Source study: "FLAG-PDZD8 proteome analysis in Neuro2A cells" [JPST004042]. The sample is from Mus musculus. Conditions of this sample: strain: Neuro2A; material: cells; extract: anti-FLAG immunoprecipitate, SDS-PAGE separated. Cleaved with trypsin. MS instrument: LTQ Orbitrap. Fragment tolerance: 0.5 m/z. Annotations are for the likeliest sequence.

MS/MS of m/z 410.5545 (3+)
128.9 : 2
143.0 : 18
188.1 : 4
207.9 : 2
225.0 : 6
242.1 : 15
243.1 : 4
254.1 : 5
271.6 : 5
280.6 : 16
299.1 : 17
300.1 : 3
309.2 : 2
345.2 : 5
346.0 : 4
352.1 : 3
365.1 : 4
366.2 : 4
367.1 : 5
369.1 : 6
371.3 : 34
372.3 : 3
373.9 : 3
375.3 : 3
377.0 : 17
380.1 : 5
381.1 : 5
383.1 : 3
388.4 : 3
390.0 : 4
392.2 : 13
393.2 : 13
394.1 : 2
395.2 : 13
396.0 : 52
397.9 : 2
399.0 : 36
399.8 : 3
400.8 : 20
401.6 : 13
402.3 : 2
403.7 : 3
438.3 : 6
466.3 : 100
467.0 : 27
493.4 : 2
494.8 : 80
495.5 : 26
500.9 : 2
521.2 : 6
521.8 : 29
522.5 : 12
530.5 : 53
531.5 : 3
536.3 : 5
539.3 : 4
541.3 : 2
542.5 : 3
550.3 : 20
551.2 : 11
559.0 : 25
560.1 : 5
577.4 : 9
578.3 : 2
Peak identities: b_2 = 242.1; y_4++ = 280.6; y_7++ = 494.8; b_4 = 541.3; y_8++ = 559.0
Plausible peptides:
- LQLE(+57.02)EERQK (prob. 55%)
- (+57.02)-LQLEEERQK (prob. 25%)
- LQLEE(+57.02)ERQK (prob. 5%)
Positional isomers that this scan does not fully resolve.
Species: Mus musculus